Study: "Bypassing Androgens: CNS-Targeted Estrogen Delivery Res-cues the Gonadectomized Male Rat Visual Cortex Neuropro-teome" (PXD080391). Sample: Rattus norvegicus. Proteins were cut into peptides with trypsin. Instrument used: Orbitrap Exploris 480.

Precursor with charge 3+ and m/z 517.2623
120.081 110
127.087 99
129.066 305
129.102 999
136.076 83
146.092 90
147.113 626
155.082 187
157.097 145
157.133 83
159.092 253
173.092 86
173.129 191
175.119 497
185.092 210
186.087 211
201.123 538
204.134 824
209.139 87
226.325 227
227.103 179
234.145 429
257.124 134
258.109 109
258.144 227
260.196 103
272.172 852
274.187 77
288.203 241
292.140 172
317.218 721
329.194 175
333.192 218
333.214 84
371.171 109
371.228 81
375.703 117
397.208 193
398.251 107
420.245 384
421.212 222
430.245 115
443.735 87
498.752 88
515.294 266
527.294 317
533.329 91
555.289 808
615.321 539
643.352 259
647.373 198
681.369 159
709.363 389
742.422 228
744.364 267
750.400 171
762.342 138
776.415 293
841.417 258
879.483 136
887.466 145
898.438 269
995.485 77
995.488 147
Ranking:
* RATPEPGPESGQAPR	firm
Modified residues: none | Theoretical neutral mass: 1548.7645 Da | Error: +0.4 ppm | Matched intensity: 30% | Backbone bonds with an ion: 8 of 14 | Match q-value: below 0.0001 | Species: Rattus norvegicus | Neutral mass: 1548.765 Da | Order taken from the database: R1-T3, P4-E5, S10-A13
Marked peaks:
y1: 175.119
y2: 272.172
y6: 615.321
y7: 744.364
y8: 841.417
y8^2+: 421.212
y9: 898.438
y10: 995.488
b3: 329.194
b5: 555.289
b7: 709.363
a5: 527.294
a7: 681.369
Apparently also in the isolation window: AGQENISVSK, 2+, precursor 516.77. Ions: b2 129.066, y1 147.113, y2 234.145, b3 257.124, y3 333.214, y4 420.245, y5 533.329, y6 647.373, y7 776.415